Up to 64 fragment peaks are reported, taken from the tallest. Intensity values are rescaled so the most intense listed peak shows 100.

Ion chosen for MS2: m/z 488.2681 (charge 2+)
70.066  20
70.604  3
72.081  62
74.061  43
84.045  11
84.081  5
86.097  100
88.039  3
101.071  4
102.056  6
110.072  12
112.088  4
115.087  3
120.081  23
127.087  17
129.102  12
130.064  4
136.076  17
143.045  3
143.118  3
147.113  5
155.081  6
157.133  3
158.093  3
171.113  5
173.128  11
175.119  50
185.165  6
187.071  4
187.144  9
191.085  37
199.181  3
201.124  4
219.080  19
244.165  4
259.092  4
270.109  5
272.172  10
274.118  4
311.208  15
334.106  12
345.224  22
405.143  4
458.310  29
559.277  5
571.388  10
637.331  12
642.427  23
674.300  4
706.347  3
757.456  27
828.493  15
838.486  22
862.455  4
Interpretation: M(+15.99)ADALLGIR
How sure: firm
Close rivals: nothing close
Elemental formula: C41H74N12O13S | Explained intensity: 51% | Backbone bonds with an ion: 7 of 8 | Precursor neutral mass: 974.522 Da | Order not fixed by the main ion series: G7-I8
Annotation: L/I immonium at 86.097, D immonium at 88.039, R-17 immonium at 112.088, LG-28 internal at 143.118, b2-64 at 155.081, y1-17 at 158.093, LG internal at 171.113, y1 at 175.119, AD internal at 187.071, a2 at 191.085, b2 at 219.080, b3-64 at 270.109, b3 at 334.106, y3 at 345.224, b4 at 405.143, y4 at 458.310, y5 at 571.388, y6 at 642.427, y7 at 757.456, y8 at 828.493

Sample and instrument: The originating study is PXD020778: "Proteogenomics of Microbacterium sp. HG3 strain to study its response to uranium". The sample analysed here came from Microbacterium sp. Sample details: strain: HG3. The proteins had been digested by trypsin. Note that the instrument was Q Exactive HF.